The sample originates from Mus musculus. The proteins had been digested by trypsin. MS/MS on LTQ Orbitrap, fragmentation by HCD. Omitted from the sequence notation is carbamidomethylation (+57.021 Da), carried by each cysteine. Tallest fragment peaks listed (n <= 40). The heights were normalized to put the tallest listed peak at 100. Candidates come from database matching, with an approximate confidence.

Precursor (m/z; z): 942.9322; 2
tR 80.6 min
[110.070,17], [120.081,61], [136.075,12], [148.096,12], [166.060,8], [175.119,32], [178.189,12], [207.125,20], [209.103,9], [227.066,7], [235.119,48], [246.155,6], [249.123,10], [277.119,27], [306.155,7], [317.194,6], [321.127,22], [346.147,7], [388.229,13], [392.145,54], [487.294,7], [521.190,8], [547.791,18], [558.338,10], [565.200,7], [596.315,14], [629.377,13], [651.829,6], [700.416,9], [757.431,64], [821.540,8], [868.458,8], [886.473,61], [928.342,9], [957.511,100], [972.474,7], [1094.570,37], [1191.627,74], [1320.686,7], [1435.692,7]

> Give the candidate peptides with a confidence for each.
(+42.01)-MFEDEPHAEGAAAVAAAR, confident

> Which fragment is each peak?
175.12 (y1); 246.16 (y2); 317.19 (y3); 388.23 (y4); 487.29 (y5); 558.34 (y6); 629.38 (y7); 700.42 (y8); 757.43 (y9); 886.47 (y10); 957.51 (y11); 1094.57 (y12); 547.79 (y12^2); 1191.63 (y13); 596.32 (y13^2); 1320.69 (y14); 1435.69 (y15); 321.13 (b2); 565.20 (b4); 928.34 (b7); 868.46 (y10-H2O); 651.83 (y14-H2O^2); 207.13 (internal-PH-CO); 209.10 (internal-HA); 235.12 (internal-PH); 249.12 (internal-FE-CO); 277.12 (internal-FE); 306.16 (internal-PHA); 392.15 (internal-FED); 521.19 (internal-FEDE); 110.07 (H immonium); 120.08 (F immonium)

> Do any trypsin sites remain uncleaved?
The peptide contains none.

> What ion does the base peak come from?
m/z 957.511 represents y11, namely the last 11 residues (AEGAAAVAAAR), charge 1+.

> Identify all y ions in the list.
y1, y2, y3, y4, y5, y6, y7, y8, y9, y10, y11, y12, y13, y14 and y15.

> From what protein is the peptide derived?
Retinoblastoma-like protein 1 (Rbl1, Q64701), residues 1 to 18.